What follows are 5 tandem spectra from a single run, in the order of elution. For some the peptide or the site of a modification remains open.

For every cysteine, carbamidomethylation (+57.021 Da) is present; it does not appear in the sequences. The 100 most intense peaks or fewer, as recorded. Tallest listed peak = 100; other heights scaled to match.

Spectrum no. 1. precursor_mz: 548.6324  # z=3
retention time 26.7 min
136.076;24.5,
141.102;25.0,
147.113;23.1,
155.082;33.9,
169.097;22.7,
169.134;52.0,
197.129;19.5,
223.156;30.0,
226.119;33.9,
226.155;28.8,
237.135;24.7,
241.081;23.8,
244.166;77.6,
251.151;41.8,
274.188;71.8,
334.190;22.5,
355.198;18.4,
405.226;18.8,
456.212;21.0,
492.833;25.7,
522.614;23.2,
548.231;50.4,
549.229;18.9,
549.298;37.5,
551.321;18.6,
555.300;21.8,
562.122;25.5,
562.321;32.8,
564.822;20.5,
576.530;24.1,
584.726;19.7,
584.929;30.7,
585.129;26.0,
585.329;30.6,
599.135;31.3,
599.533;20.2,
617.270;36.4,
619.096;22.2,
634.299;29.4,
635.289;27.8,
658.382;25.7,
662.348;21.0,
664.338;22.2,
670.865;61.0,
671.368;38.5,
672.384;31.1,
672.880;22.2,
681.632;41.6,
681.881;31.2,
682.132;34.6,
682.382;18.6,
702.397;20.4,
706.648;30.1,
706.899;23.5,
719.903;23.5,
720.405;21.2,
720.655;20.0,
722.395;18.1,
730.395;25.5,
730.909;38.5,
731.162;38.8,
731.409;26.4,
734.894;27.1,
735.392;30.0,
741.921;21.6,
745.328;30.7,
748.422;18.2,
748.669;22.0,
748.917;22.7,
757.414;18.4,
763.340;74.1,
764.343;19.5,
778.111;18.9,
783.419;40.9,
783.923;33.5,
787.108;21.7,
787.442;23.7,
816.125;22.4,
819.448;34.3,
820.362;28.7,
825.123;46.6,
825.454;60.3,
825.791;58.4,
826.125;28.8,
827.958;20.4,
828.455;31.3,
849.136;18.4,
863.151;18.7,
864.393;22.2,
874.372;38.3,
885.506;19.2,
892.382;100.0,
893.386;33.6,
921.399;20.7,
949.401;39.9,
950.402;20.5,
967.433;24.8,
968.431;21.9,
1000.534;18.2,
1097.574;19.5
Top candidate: no confident match

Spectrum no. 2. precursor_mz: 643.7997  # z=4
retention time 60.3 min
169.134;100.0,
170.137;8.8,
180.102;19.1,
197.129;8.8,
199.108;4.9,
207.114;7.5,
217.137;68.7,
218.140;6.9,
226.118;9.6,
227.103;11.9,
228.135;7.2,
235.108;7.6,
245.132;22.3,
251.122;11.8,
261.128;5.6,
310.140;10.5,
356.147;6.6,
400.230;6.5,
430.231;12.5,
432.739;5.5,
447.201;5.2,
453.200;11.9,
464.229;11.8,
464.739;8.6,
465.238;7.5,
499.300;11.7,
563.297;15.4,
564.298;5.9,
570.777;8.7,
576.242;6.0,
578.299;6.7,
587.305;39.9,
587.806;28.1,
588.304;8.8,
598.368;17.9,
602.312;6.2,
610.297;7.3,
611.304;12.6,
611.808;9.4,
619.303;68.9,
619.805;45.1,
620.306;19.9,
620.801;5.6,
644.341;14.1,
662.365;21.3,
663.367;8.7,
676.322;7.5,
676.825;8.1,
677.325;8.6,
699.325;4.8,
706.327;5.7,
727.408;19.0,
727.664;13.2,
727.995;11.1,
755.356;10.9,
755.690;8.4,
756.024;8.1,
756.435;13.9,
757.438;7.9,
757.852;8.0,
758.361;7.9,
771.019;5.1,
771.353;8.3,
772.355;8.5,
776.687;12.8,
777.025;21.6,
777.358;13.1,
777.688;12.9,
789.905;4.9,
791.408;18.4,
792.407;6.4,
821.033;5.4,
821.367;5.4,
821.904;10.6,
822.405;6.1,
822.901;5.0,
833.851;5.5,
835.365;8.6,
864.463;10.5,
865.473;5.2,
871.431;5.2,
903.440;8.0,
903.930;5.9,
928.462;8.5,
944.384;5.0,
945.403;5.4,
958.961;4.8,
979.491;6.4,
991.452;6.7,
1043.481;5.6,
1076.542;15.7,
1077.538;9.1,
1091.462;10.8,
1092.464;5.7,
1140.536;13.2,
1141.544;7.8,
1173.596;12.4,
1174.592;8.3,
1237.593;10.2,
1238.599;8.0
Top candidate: LMFSNCYK(+14.02)YNPPDHEVVAM(+15.99)AR
Conf.: secure, 99%
Backbone bonds with an ion: 12 of 20
Annotated peaks: a2 at 217.14, a2 isotope at 218.14, b2 at 245.13, internal PPD at 310.14, y4-CH4SO at 400.23, y8-CH4SO(2+) at 432.74, y4-NH3 at 447.20, y4 at 464.23, y8(2+) at 464.74, y8(2+) isotope at 465.24, y5-CH4SO at 499.30, y5 at 563.30, y5 isotope at 564.30, y10(2+) at 570.78, b5-NH3 at 576.24, y11-CH4SO(2+) at 587.31, y11-CH4SO(2+) isotope at 587.81, y11-CH4SO(2+) 2nd isotope at 588.30, y6-CH4SO at 598.37, y11-H2O(2+) at 610.30, y11(2+) at 619.30, y11(2+) isotope at 619.81, y11(2+) 2nd isotope at 620.31, y6 at 662.37, y6 isotope at 663.37, y12(2+) at 676.32, y12(2+) isotope at 676.83, internal PDHEVV at 677.33, y7-CH4SO at 727.41, y18(3+) at 727.66, y18(3+) isotope at 728.00, y13(2+) at 757.85, y13(2+) isotope at 758.36, y19(3+) at 776.69, y19(3+) isotope at 777.03, y19(3+) 2nd isotope at 777.36, y19(3+) 3rd isotope at 777.69, y7 at 791.41, y7 isotope at 792.41, y8-CH4SO at 864.46, y8-CH4SO isotope at 865.47, y8 at 928.46, y9-CH4SO at 979.49, y9 at 1043.48, y10-CH4SO at 1076.54, y10-CH4SO isotope at 1077.54, y10 at 1140.54, y10 isotope at 1141.54, y11-CH4SO at 1173.60, y11-CH4SO isotope at 1174.59, y11 at 1237.59, y11 isotope at 1238.60

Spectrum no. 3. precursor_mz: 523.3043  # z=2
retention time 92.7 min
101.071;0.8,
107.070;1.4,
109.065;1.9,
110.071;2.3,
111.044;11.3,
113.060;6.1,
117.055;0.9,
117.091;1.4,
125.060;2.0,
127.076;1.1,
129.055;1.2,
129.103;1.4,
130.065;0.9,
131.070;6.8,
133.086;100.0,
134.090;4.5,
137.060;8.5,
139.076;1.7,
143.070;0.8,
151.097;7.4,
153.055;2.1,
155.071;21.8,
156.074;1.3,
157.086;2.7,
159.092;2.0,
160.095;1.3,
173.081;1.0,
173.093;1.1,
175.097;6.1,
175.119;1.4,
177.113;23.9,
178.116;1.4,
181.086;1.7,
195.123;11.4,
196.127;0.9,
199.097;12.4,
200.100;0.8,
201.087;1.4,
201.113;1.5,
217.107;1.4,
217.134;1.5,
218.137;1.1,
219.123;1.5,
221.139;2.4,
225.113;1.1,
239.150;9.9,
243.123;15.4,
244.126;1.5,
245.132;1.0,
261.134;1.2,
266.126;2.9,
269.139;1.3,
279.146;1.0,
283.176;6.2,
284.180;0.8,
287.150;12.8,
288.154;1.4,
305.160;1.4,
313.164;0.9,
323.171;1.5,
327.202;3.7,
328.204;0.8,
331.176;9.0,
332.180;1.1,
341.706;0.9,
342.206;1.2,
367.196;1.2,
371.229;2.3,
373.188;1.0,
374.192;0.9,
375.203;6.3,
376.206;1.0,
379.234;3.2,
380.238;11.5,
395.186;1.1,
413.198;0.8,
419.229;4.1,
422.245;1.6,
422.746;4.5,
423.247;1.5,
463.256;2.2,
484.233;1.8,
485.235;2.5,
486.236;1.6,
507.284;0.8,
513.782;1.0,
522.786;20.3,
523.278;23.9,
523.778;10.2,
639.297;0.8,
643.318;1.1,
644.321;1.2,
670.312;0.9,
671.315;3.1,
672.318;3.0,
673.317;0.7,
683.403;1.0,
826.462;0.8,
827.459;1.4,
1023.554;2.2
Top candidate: unidentified

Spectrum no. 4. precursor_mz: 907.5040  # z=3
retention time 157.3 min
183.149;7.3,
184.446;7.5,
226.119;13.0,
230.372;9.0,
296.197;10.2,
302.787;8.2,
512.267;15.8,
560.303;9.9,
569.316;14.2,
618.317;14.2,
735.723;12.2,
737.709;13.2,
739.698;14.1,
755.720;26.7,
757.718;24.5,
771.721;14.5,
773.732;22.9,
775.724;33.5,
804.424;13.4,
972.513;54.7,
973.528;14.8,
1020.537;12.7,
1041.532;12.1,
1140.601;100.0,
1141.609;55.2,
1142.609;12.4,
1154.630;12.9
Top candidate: NKNAAQELATLLLSLPAPASVQQQSK
Conf.: uncertain, 60%
Annotated peaks: b2-NH3 at 226.12, b10-H2O(2+) at 512.27, y5 at 618.32, y7 at 804.42, y9 at 972.51, b10 at 1041.53, y11 at 1140.60, y11 isotope at 1141.61, y11 2nd isotope at 1142.61, b11 at 1154.63

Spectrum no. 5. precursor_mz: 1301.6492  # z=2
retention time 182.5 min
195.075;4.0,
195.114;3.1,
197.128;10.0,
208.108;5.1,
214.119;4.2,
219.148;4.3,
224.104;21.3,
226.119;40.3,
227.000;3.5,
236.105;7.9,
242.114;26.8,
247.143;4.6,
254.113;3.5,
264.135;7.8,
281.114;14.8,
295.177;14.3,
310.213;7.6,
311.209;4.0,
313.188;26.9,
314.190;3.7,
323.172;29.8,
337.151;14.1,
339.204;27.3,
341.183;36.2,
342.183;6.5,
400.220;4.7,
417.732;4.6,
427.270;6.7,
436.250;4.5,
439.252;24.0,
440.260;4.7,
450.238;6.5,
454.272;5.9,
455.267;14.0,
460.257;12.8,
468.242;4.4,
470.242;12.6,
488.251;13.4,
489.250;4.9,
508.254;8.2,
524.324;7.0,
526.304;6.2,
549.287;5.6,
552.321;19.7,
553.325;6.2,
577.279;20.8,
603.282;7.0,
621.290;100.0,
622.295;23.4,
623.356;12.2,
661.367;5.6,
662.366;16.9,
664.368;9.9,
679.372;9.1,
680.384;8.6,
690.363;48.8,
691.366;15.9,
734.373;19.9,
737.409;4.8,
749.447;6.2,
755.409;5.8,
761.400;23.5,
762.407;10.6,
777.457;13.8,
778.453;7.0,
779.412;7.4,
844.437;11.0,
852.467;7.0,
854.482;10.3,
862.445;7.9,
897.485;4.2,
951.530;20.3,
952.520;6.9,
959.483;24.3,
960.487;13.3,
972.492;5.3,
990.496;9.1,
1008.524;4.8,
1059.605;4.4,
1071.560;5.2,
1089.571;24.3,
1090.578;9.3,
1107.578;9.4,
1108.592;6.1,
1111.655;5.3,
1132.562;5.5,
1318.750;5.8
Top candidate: no reliable match

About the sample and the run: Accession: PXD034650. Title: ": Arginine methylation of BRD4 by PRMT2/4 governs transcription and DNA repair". The sample was prepared from Homo sapiens. Myc-BRD4 immunoprecipitated from transfected HEK293T, SDS-PAGE band excised, in-gel trypsin digestion; nanoLC C18 (50 cm) 180 min gradient on Orbitrap Fusion Lumos, DDA with alternating HCD/ETD. The sample: strain: HEK293T; material: Myc-BRD4 immunoprecipitate gel band; genotype: overexpression of Myc-BRD4. Cleavage enzyme: trypsin. MS instrument: Orbitrap Fusion Lumos | fragmentation: HCD.